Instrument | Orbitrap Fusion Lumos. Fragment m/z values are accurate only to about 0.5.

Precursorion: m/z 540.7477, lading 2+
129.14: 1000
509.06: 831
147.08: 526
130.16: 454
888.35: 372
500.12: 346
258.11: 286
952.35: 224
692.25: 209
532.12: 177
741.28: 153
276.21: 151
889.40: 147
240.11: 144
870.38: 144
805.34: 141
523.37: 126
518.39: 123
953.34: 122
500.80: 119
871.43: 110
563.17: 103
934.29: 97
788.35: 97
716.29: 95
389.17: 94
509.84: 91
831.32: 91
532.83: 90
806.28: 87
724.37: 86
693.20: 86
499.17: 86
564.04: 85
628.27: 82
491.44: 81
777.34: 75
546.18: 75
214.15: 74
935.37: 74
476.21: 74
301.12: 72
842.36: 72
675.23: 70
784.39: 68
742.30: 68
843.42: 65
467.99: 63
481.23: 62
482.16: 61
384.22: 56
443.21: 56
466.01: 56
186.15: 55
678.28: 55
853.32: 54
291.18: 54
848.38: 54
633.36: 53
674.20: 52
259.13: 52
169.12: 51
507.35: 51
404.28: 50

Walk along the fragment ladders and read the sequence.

The 2+ precursor at m/z 540.7477 corresponds to a neutral mass of 1079.481 Da.

From a start of water plus a proton (19.018), the y ions read from the C-terminal end:
y1 147.08: +128.06 = K/Q
y2 276.21: +129.13 = E
y3 389.17: +112.96 = L/I
y4 518.39: +129.22 = E
y5 633.36: +114.97 = D
y(n) 952.35: +318.99 = perhaps R + Y (order unknown)
Delta (MH+ - last y): 128.14 = K/Q

Starting from a proton (1.007), the b series reads from the N-terminus:
b2 186.15: +185.14 = perhaps A + N, or G + K/Q (order unknown)
b3 301.12: +114.97 = D
b5 563.17: +262.05 = perhaps D + F, or D + M(+15.99), or M + M, or V + Y (order unknown)
b6 692.25: +129.08 = E
b7 805.34: +113.09 = L/I
b8 934.29: +128.95 = E
From: last b ion; to: whole peptide (MH+ - H2O); difference: 128.19 = K/Q

The complement of y 952.35 lies 57.00 from b 186.15: G
The complement of y 633.36 lies 147.02 from b 301.12: maybe F, or M(+15.99)

Putting the steps together: (K/Q)GD<147.02>DELE(K/Q). This is not a full sequence. L stands for leucine or isoleucine, which have the same mass.

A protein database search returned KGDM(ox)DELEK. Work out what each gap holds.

M(ox) accounts for the 147.02 gap (calc. 147.035).
Peptide mass: 1079.480 Da (calculated).

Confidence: 0.99
Explained peaks:
- y_1, 147.08
- y_2, 276.21
- y_3, 389.17
- y_4, 518.39
- y_5, 633.36
- y_8, 952.35
- b_2, 186.15
- b_3, 301.12
- b_5, 563.17
- b_6, 692.25
- b_7, 805.34
- b_8, 934.29
- y_1-H2O, 129.14
- y_2-H2O, 258.11
- b_2-NH3, 169.12
- b_5-NH3, 546.18
- b_6-H2O, 674.20
- b_6-NH3, 675.23
- b_7-NH3, 788.35
- a_7, 777.34
- b_6 isotope, 693.20
- b_7 isotope, 806.28
- y_8 isotope, 953.34